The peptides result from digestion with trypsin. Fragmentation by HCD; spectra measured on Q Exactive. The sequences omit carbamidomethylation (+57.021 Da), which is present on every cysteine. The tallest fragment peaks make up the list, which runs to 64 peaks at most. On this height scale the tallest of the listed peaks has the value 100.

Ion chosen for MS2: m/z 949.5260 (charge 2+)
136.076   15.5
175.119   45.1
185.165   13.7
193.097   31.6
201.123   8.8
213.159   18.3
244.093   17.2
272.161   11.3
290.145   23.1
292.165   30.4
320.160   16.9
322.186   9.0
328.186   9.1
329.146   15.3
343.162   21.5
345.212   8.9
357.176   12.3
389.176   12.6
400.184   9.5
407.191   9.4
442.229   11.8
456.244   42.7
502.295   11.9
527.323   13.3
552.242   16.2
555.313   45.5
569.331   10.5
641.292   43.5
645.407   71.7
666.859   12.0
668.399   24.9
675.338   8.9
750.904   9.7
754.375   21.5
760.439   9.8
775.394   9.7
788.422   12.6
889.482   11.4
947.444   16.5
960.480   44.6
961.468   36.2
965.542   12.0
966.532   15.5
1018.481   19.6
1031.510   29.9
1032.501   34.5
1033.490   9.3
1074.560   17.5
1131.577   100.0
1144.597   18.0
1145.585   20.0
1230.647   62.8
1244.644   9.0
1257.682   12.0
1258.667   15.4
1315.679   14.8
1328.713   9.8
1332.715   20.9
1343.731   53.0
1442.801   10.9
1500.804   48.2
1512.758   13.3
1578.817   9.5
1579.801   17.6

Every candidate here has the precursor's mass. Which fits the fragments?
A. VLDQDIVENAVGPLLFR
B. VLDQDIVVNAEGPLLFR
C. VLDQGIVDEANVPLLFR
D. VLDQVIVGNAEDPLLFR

Pick D, VLDQVIVGNAEDPLLFR.

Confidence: confident, 99%
Assigned peaks: 175.119 -> y(1) | 185.165 -> a(2) | 213.159 -> b(2) | 322.186 -> y(2) | 328.186 -> b(3) | 343.162 -> internal-DQV | 357.176 -> internal-LDQ | 456.244 -> b(4) | 555.313 -> b(5) | 645.407 -> y(5) | 668.399 -> b(6) | 760.439 -> y(6) | 889.482 -> y(7) | 1074.560 -> y(9) | 1131.577 -> y(10) | 1230.647 -> y(11) | 1343.731 -> y(12) | 1442.801 -> y(13)